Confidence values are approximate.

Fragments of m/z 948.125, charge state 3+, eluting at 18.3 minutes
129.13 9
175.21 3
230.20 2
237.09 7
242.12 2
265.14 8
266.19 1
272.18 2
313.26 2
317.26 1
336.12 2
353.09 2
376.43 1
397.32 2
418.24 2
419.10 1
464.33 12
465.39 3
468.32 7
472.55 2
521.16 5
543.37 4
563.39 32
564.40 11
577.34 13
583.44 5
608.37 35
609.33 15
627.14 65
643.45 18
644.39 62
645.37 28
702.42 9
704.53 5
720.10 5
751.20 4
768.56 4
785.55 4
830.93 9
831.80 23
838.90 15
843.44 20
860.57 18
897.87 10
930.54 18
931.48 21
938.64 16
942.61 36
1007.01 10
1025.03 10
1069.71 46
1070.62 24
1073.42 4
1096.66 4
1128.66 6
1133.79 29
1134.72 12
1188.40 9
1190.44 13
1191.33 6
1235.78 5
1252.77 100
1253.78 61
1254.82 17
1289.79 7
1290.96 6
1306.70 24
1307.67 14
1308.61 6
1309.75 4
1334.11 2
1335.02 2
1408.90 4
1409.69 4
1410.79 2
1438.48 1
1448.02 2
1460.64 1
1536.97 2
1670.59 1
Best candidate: TYAQIKPSETTSTKPSTGEHDDGHVR
Est. probability: 99%
Formula: C119H188N36O45 | Monoisotopic mass: 2841.3529 Da | Matched intensity: 31% | Cleavages seen: 13 of 25 | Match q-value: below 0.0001 | Residues the ladder does not order: T1-Y2, A3-Q4, P7-S12, P15-T17, E19-H20, G23-V25
Fragment ions: 175.21 [y1]; 468.32 [y4]; 583.44 [y5]; 1306.70 [y12]; 768.56 [y14(2+)]; 1069.71 [y20(2+)]; 1133.79 [y21(2+)]; 1190.44 [y22(2+)]; 265.14 [b2]; 464.33 [b4]; 577.34 [b5]; 1408.90 [b13]; 1536.97 [b14]; 608.37 [b17(3+)]; 627.14 [b18(3+)]; 1073.42 [b20(2+)]; 1188.40 [b22(2+)]; 1335.02 [b25(2+)]; 785.55 [b7-NH3]; 237.09 [a2]; 860.57 [y24(3+) or b16(2+)]; 465.39 [b4 M+1]

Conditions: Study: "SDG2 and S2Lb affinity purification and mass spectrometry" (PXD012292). The origin of the sample is Arabidopsis thaliana. Sample conditions: material: seedlings; time: 10 days old. Protein digestion was performed with trypsin. Recorded on Orbitrap Fusion. Fragment tolerance: 0.5 m/z.